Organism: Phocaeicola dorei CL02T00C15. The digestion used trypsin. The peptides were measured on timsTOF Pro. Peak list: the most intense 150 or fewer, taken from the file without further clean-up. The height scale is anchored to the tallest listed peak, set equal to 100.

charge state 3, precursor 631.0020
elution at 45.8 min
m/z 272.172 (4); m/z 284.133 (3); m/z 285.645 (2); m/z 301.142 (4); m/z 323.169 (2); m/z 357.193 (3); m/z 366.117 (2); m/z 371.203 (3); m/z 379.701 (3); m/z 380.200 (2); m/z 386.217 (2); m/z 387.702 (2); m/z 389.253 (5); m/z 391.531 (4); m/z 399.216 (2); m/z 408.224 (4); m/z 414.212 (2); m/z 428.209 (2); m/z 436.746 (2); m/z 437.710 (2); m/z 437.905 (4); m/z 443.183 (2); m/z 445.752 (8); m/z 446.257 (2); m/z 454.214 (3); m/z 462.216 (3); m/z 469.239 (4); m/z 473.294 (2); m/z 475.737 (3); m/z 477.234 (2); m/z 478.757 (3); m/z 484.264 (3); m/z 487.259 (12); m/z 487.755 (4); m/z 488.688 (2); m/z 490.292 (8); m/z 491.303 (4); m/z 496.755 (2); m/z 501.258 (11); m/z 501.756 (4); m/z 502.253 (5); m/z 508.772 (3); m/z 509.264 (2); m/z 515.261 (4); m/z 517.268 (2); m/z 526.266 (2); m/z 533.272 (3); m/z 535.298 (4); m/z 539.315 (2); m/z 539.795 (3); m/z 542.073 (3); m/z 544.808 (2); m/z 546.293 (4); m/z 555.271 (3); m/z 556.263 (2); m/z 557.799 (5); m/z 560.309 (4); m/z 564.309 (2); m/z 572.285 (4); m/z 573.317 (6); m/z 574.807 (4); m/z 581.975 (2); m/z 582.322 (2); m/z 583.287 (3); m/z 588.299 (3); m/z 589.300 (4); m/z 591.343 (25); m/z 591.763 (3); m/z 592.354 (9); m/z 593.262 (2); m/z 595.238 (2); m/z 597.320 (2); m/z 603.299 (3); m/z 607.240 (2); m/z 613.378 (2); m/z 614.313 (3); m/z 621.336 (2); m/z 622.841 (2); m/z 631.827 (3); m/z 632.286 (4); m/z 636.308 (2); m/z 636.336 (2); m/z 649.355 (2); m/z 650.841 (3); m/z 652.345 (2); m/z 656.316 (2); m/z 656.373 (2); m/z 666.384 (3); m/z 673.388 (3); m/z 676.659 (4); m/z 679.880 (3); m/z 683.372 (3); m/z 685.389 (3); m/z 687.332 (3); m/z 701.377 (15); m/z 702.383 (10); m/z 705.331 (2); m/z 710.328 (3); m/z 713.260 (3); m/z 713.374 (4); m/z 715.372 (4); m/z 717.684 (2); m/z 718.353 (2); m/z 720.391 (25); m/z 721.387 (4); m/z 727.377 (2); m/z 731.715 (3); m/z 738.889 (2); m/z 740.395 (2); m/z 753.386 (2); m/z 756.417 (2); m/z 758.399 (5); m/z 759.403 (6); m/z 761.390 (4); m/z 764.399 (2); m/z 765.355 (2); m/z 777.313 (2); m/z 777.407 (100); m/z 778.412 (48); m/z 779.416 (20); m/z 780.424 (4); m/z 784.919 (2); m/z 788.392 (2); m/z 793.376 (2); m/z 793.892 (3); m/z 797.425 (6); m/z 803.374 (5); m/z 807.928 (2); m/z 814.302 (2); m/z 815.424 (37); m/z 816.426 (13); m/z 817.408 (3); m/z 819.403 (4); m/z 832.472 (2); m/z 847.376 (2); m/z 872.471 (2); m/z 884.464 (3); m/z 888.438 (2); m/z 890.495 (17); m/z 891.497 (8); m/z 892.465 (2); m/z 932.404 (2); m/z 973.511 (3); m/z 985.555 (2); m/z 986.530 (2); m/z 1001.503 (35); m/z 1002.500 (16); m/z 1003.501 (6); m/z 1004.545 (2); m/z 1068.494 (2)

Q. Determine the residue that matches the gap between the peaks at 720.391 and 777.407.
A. The gap comes to 57.016. The residue that fits is glycine (G), residue mass 57.021.

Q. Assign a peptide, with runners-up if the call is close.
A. KGDSVTIGGWIGETTTIR [99%]

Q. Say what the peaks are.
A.
  777.407 y7
  778.412 y7 iso1
  815.424 b9
  1001.503 b10
  720.391 y6
  591.343 y5
  779.416 y7 iso2
  890.495 y8
  1002.500 b10 iso1
  701.377 b7
  816.426 b9 iso1
  487.259 b5
  501.258 b10 2+
  702.383 b7 iso1
  445.752 y8 2+
  490.292 y4
  891.497 y8 iso1
  759.403 y7-H2O
  1003.501 b10 iso2
  797.425 b9-H2O
  389.253 y3
  758.399 b8
  557.799 b11 2+
  721.387 y6 iso1
  501.756 b10 2+ iso1
  469.239 b5-H2O
  780.424 y7 iso3
  408.224 b9 2+
  357.193 GWI internal
  673.388 a7
  683.372 b7-H2O
  973.511 a10
  379.701 b8 2+
  588.299 b6
  650.841 b13 2+
  793.892 b16-NH3 2+
  446.257 y8 2+ iso1
  740.395 b8-H2O
  285.645 b6-H2O 2+
  652.345 y12 2+
  872.471 y8-H2O
  380.200 b8 2+ iso1
  414.212 IGGW internal
  399.216 b9-H2O 2+
  436.746 y8-H2O 2+

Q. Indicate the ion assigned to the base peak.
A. That peak, m/z 777.407, is y7: the last 7 residues (GETTTIR), charge 1+.